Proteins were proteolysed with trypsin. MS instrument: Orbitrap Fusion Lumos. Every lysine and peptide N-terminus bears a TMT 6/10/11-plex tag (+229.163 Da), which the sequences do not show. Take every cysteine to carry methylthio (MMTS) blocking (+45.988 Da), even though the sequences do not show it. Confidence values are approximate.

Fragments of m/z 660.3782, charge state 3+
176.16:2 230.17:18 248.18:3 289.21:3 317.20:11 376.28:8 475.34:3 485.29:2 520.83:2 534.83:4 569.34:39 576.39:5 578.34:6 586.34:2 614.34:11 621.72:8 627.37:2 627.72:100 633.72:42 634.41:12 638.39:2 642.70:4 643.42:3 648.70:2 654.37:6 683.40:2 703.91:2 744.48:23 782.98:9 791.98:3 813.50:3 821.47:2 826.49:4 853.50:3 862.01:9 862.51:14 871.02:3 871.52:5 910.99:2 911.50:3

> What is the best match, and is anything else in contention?
- SPAEPKS[Phospho]PATVK (99%)

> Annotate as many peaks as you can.
627.72,precursor-H3PO4+++
569.34,b7-H3PO4++
744.48,y5
230.17,intact tag
634.41,y8-H3PO4++
614.34,b4
317.20,b1
782.98,y11-H3PO4++
376.28,y1
654.37,precursor-H2O+++
576.39,y3
534.83,b6++
475.34,y2
289.21,a1
813.50,y6-H3PO4
683.40,y8++
586.34,a4
485.29,b3
703.91,b10-H3PO4++

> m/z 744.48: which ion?
Identity of m/z 744.48: y5 - the last 5 residues (PATVK), charge 1+.